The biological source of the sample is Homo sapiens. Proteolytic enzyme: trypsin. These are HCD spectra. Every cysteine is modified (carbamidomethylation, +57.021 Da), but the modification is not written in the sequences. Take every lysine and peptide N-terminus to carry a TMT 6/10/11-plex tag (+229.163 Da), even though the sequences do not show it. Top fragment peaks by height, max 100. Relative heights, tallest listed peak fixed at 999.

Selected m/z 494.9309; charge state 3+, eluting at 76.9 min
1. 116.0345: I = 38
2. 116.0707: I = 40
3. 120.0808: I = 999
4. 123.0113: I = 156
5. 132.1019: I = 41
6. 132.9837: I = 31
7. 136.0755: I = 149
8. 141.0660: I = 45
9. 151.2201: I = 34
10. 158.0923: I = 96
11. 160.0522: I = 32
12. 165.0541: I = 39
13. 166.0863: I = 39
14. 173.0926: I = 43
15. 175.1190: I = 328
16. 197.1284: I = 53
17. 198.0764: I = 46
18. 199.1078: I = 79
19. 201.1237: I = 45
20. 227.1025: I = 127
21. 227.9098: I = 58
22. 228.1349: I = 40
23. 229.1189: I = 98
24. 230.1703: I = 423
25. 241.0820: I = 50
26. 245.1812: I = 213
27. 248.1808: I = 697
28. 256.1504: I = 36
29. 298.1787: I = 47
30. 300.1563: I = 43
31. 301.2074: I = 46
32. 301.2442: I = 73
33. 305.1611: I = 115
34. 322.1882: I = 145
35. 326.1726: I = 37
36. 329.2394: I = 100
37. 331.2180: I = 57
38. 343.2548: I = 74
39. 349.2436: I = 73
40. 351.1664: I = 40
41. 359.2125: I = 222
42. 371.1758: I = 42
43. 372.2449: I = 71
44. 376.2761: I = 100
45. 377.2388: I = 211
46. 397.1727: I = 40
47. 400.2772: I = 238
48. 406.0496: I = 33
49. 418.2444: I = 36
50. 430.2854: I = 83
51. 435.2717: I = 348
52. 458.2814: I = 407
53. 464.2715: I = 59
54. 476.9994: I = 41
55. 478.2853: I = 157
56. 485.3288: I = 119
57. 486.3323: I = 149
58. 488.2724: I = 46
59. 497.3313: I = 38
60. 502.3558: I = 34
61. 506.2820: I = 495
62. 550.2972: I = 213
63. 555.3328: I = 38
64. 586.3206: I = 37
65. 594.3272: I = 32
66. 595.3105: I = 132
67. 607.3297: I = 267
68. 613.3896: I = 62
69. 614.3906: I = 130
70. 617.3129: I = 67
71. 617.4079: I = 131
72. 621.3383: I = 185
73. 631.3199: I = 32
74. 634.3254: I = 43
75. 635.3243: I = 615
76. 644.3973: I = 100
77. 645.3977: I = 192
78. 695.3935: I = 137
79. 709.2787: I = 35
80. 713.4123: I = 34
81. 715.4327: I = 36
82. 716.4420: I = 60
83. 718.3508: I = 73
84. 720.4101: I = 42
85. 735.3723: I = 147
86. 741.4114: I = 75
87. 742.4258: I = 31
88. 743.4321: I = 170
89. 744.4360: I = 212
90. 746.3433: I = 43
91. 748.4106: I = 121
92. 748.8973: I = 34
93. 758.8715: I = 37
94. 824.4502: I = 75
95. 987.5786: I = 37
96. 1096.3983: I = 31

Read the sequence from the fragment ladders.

Converting the precursor at m/z 494.9309 (3+) to neutral mass gives 1481.771 Da.

y series read C-terminus first; origin at water plus a proton (19.018):
y1 175.1190: +156.1012 = R
y2 322.1882: +147.0692 = F
y3 435.2717: +113.0835 = L/I
y4 550.2972: +115.0255 = D
y5 621.3383: +71.0411 = A
y6 735.3723: +114.0340 = N
Between the last y ion and the whole peptide (MH+): 747.41 = a gap that this step does not resolve

b ladder (N-terminus first), start = proton (1.007):
b1 377.2388: +376.2315 = F with the terminal +229.16
b2 506.2820: +129.0432 = E
b3 635.3243: +129.0423 = E
b4 748.4106: +113.0863 = L/I

Match = FEELNADLFR, mass (calc.) = 1481.772 Da. The steps do not tell L from I, so the letters chosen there are not shown by the ladders.

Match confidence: high, 99%
Interpreted peaks:
mz,ion
175.1190,y1
322.1882,y2
435.2717,y3
550.2972,y4
621.3383,y5
735.3723,y6
377.2388,b1
506.2820,b2
635.3243,b3
748.4106,b4
158.0923,y1-17
305.1611,y2-17
418.2444,y3-17
718.3508,y6-17
488.2724,b2-18
617.3129,b3-18
349.2436,a1
478.2853,a2
607.3297,a3
720.4101,a4
201.1237,internal-DL-28
228.1349,internal-LN
229.1189,internal-DL
300.1563,internal-ADL
120.0808,imm(F)
230.1703,tag ion